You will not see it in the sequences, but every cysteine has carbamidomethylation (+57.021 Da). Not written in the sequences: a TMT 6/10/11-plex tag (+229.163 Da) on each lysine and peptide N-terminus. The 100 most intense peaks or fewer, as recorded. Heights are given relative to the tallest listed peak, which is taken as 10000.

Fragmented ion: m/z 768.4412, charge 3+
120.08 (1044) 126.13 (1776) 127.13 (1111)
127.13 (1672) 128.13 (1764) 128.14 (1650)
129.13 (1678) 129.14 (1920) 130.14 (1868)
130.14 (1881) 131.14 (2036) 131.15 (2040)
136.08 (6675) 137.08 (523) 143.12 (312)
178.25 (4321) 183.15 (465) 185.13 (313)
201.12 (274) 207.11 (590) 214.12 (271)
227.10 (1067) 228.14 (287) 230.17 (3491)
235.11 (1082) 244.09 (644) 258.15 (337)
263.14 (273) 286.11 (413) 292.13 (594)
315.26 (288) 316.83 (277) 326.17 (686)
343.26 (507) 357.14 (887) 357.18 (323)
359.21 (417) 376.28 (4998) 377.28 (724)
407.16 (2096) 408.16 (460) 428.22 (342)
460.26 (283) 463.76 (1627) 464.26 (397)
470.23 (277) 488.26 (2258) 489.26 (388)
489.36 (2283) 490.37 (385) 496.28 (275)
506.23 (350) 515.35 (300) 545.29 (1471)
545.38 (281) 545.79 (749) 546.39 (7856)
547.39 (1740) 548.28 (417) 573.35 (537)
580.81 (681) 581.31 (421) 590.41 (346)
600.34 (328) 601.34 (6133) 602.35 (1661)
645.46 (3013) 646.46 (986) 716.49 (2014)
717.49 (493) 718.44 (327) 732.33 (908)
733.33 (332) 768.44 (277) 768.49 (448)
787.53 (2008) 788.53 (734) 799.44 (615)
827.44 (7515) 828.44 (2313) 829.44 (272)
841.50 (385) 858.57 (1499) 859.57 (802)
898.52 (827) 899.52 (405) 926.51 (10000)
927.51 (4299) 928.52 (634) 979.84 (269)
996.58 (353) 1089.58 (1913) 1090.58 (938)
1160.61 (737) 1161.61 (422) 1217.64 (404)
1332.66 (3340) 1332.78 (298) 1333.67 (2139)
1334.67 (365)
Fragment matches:
mz,ion
126.13,tag reporter
127.13,tag reporter
127.13,tag reporter
128.13,tag reporter
128.14,tag reporter
129.13,tag reporter
129.14,tag reporter
130.14,tag reporter
130.14,tag reporter
131.14,tag reporter
131.15,tag reporter
136.08,Imm-Y
137.08,Imm-Y iso1
185.13,internal IA
207.11,internal YA-CO
214.12,internal AAA
227.10,internal PE
228.14,internal AVG
230.17,whole tag
235.11,internal YA
244.09,internal AGD
263.14,internal VY
292.13,internal YAG
326.17,internal PEV
357.18,internal AGDI
359.21,b1
376.28,y1
377.28,y1 iso1
407.16,internal YAGD
408.16,internal YAGD iso1
460.26,a2
488.26,b2
489.26,b2 iso1
489.36,y2
490.37,y2 iso1
546.39,y3
547.39,y3 iso1
573.35,a3
601.34,b3
602.35,b3 iso1
645.46,y4
646.46,y4 iso1
716.49,y5
717.49,y5 iso1
768.44,p^3
787.53,y6
788.53,y6 iso1
799.44,a5
827.44,b5
828.44,b5 iso1
829.44,b5 iso2
858.57,y7
859.57,y7 iso1
898.52,a6
899.52,a6 iso1
926.51,b6
927.51,b6 iso1
928.52,b6 iso2
1089.58,b7
1090.58,b7 iso1
1160.61,b8
1161.61,b8 iso1
1217.64,b9
1332.66,b10
1333.67,b10 iso1
1334.67,b10 iso2
Ranked matches:
* EEIPEVYAGDIAAAVGLK [99%]
Error: +8.3 ppm
Bond coverage: 16 of 17
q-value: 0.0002
Protein match: Elongation factor G (fusA, B8G1W3)
Protein's organism: Desulfitobacterium hafniense
Neutral mass: 2302.302 Da

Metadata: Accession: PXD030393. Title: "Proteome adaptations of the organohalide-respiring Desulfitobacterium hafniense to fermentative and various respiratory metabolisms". Derived from Desulfitobacterium hafniense DCB-2. Recorded for this sample: strain: DCB-2; material: cells; extract: OFF-Gel peptide fraction; fraction: 01. The proteins had been digested by trypsin. The measurements used Orbitrap Fusion Lumos as the mass spectrometer and HCD for fragmentation.